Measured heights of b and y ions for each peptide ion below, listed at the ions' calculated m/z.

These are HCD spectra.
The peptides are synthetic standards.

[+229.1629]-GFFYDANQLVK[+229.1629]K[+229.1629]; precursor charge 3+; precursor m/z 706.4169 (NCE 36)
859.419=100.0 b5, 629.916=72.0 y7^2, 376.276=67.0 y1, 733.534=45.0 y2, 434.260=32.0 b2, 581.328=32.0 b3,
832.602=32.0 y3, 930.456=28.0 b6, 473.347=24.0 y4^2, 1044.499=22.0 b7, 687.429=21.0 y8^2, 744.392=21.0 b4,
1172.557=21.0 b8, 287.192=20.0 b1, 871.488=19.0 b11^2, 1384.710=17.0 b10, 842.495=16.0 y10^2, 1285.641=14.0 b9,
768.961=13.0 y9^2, 416.805=11.0 y3^2, 537.376=10.0 y5^2, 594.397=10.0 y6^2, 916.030=9.0 y11^2, 367.270=7.0 y2^2,
1073.745=7.0 y5, 1373.852=7.0 y8, 1187.788=6.0 y6

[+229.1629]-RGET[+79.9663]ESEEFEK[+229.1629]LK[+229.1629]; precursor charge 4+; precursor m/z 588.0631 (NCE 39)
376.276=100.0 y1, 626.389=53.0 y6^2, 561.868=51.0 y5^2, 734.427=43.0 y8^2, 489.360=38.0 y2, 488.334=35.0 y4^2,
286.671=33.0 b3^2, 423.812=26.0 y3^2, 690.911=24.0 y7^2, 798.948=19.0 y9^2, 572.335=10.0 b3, 377.178=6.0 b4^2,
193.639=5.0 b1^2, 386.271=5.0 b1, 222.150=4.0 b2^2

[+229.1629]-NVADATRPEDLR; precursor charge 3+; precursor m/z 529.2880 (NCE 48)
288.203=100.0 y2, 175.119=42.0 y1, 629.346=41.0 b4, 344.213=24.0 b1, 443.282=21.0 b2, 514.319=8.0 b3,
700.383=6.0 b5, 403.230=5.0 y3, 479.259=5.0 y8^2, 649.831=4.0 b10^2, 532.273=2.0 y4, 592.317=2.0 b9^2,
801.430=2.0 b6, 1072.538=2.0 y9